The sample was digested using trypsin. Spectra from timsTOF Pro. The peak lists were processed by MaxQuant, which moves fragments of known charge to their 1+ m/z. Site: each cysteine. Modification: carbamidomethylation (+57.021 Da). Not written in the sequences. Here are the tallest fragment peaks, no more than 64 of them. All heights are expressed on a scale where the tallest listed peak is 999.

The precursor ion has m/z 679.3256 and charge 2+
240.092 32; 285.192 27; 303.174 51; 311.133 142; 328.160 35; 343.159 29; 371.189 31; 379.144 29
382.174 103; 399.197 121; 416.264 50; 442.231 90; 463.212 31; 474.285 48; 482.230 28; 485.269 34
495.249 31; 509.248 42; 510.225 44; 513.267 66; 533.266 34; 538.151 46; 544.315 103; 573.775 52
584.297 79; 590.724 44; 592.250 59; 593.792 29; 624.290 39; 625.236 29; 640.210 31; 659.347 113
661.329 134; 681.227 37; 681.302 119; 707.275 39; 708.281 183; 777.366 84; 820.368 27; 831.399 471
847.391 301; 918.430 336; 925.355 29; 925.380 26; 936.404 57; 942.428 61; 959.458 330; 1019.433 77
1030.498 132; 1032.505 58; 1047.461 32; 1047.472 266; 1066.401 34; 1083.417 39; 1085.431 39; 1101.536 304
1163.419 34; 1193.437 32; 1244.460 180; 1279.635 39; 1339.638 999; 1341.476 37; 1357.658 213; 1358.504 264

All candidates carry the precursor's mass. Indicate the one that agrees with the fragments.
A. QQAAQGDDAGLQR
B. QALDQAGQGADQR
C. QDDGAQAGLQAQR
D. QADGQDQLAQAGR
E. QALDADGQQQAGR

A

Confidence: 99%
Interpreted peaks: y2 303.174 | y3 416.264 | y5 544.315 | y6 659.347 | y8 831.399 | y9 959.458 | y10 1030.498 | y11 1101.536 | b3 328.160 | b4 399.197 | y9-NH3 942.428 | b3-NH3 311.133 | b4-NH3 382.174 | b5-H2O 509.248 | b5-NH3 510.225 | b7-H2O 681.302 | b10-NH3 925.355